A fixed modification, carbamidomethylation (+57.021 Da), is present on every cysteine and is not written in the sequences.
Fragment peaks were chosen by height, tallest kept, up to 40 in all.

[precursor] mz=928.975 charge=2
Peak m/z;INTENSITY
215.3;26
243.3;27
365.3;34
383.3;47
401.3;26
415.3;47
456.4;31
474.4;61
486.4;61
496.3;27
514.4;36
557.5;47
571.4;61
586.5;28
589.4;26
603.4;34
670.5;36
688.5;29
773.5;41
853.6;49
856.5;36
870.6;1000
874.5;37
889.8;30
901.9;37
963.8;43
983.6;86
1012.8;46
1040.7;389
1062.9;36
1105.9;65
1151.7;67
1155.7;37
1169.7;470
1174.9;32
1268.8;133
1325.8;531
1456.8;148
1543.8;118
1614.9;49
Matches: {"ELASMGVEGIPGLEGIER": "high"}
Mods: none
Elemental formula: C79H133N21O28S
Intensity explained: 87%
Bonds covered: 12 of 17
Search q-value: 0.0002
Measured neutral mass: 1855.935 Da
Residues the ladder does not order: E1-L2, G12-L13, G15-R18
Peak labels:
- 215.3: a2
- 243.3: b2
- 383.3: b4-H2O
- 401.3: b4
- 456.4: y4-H2O
- 474.4: y4
- 514.4: b5-H2O
- 571.4: b6-H2O
- 586.5: y5-NH3
- 589.4: b6
- 603.4: y5
- 670.5: b7-H2O
- 688.5: b7
- 773.5: y7
- 853.6: y8-NH3
- 856.5: b9-H2O
- 870.6: y8
- 874.5: b9
- 983.6: y9
- 1040.7: y10
- 1151.7: y11-H2O
- 1169.7: y11
- 1268.8: y12
- 1325.8: y13
- 1456.8: y14
- 1543.8: y15
- 1614.9: y16

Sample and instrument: Sample conditions: run type: fraction series; organism: Candidatus Nanohaloarchaeum antarcticus with Halorubrum lacusprofundi (enrichment co-culture); material: cells (whole cell protein extract); extract: SDS-PAGE gel slice, in-gel trypsin digest; fraction: gel slice 52-95 kDa. Digestion protease: trypsin. Instrument | Orbitrap Fusion Lumos. Fragment m/z values are accurate only to about 0.5.